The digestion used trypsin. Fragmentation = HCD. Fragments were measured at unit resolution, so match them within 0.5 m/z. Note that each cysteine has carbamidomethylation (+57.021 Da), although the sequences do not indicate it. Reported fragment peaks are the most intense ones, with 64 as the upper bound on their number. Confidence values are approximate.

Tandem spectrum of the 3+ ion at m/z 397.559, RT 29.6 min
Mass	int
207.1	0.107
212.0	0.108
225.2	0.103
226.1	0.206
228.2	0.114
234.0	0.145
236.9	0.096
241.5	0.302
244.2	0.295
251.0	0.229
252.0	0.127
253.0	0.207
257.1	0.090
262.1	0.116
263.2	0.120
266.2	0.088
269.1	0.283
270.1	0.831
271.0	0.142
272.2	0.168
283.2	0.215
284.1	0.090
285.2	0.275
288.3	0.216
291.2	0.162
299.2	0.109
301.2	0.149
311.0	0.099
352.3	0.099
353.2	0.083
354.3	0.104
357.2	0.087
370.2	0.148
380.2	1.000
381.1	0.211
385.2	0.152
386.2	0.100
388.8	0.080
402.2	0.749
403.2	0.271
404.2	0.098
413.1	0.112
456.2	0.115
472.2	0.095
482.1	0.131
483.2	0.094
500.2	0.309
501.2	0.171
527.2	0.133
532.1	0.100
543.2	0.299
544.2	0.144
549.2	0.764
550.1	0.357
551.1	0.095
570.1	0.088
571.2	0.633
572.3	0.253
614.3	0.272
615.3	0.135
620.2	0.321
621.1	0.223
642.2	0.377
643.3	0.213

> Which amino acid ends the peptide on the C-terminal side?
It is arginine (R).

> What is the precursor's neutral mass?
Using (m/z − 1.00728) × 3, the mass is 1189.655 Da.

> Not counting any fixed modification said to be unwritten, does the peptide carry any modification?
No, nothing to report.

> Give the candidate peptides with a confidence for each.
1. IRETAAFNLR - secure

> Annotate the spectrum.
270.1 (b2); 549.2 (y4); 402.2 (y3); 571.2 (b5); 642.2 (b6); 550.1 (y4 isotope); 620.2 (y5); 500.2 (b4); 403.2 (y3 isotope); 572.3 (b5 isotope); 253.0 (b2-NH3); 385.2 (y3-NH3)

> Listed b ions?
b2, b4, b5 and b6.

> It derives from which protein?
UPF0354 protein YtpQ (ytpQ, O34496), residues 148 to 157.

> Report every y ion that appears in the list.
y3, y4 and y5.